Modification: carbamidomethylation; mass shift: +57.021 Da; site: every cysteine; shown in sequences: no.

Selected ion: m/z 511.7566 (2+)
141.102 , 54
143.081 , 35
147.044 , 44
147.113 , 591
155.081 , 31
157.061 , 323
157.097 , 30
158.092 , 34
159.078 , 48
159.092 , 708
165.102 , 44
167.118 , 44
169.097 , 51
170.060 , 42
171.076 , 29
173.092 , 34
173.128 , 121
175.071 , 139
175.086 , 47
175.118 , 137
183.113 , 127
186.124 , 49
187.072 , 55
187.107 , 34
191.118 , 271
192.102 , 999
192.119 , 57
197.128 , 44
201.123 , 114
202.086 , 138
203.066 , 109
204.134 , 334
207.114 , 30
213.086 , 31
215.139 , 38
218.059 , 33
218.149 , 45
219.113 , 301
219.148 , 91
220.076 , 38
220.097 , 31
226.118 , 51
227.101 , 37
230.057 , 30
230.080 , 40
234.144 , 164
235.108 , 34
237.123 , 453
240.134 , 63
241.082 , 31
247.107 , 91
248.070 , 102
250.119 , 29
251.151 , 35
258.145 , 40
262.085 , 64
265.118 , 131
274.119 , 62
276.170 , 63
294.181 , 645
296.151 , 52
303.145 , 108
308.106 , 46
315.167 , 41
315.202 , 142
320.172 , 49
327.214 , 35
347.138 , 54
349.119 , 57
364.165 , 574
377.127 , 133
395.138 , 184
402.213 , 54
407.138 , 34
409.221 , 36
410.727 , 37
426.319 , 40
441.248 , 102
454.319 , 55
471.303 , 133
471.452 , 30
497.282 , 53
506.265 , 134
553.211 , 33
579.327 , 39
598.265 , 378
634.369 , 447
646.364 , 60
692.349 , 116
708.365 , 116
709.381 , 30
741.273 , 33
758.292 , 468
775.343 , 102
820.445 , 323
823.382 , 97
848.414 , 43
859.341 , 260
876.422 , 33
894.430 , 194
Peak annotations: 147.11 y1, 218.15 y2, 315.20 y3, 471.30 y4, 634.37 y5, 820.45 y6, 410.73 y6^2+, 203.07 b2, 201.12 y2-NH3, 402.21 y6-NH3^2+, 175.07 a2, 159.09 immonium W
Putative peptide: SDWYRPAK [near certain, 99%]
Chemical formula: C47H67N13O13
Monoisotopic mass: 1021.4981 Da
Mass error: +0.5 ppm
Explained intensity: 22%
From protein: Low-density lipoprotein receptor-related protein 2 (LRP2, F6ZGI6)
Organism: Equus caballus
Cleavage: one end was not made by the enzyme

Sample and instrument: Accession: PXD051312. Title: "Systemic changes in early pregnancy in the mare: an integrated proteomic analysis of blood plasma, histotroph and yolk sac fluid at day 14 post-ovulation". Sample organism: Equus caballus. For digestion, trypsin was used. Fragment ions were generated by HCD.